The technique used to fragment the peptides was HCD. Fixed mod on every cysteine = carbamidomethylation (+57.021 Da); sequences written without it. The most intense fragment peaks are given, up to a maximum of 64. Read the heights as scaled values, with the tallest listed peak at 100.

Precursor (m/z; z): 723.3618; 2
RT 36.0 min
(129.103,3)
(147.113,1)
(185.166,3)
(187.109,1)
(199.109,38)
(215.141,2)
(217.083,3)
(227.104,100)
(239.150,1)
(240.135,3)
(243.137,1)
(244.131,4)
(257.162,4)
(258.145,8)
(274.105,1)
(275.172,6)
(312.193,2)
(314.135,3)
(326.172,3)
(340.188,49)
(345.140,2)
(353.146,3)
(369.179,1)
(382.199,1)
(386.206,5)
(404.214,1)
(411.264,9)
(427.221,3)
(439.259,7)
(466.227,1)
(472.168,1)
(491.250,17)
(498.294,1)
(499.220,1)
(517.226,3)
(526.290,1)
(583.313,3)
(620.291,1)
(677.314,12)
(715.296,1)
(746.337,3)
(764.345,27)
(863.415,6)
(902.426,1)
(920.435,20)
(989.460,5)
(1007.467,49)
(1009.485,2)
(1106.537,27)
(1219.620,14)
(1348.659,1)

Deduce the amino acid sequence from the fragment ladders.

The 2+ precursor at m/z 723.3618 corresponds to a neutral mass of 1444.709 Da.

The y series is read from the C-terminus and starts from water plus a proton (19.018):
y1 147.113: +128.095 = K
y2 275.172: +128.059 = Q
y3 404.214: +129.042 = E
y4 491.250: +87.036 = S
y5 620.291: +129.041 = E
y6 677.314: +57.023 = G
y7 764.345: +87.031 = S
y8 863.415: +99.070 = V
y9 920.435: +57.020 = G
y10 1007.467: +87.032 = S
y11 1106.537: +99.070 = V
y12 1219.620: +113.083 = L/I
y13 1348.659: +129.039 = E
What is left from the last y ion to MH+: 97.06 = P

b-ion ladder, read starting at the N-terminus, from a single proton (1.007):
b2 227.104: +226.097 = perhaps E + P (order unknown)
b3 340.188: +113.084 = L/I
b4 439.259: +99.071 = V
b5 526.290: +87.031 = S
b6 583.313: +57.023 = G

Peptide match PEIVSGVSGESEQK; calc. mass 1444.705 Da. These steps cannot tell L from I.

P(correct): 99%
Fragment assignments:
147.11  y1
275.17  y2
404.21  y3
491.25  y4
620.29  y5
677.31  y6
764.35  y7
863.42  y8
920.44  y9
1007.47  y10
1106.54  y11
1219.62  y12
1348.66  y13
227.10  b2
340.19  b3
439.26  b4
526.29  b5
583.31  b6
129.10  y1-H2O
257.16  y2-H2O
258.15  y2-NH3
386.21  y3-H2O
746.34  y7-H2O
902.43  y9-H2O
989.46  y10-H2O
199.11  a2
312.19  a3
411.26  a4
498.29  a5
187.11  internal VS
215.14  internal EI-CO
217.08  internal ES
243.14  internal EI
244.13  internal VSG
274.11  internal SGE
345.14  internal SEQ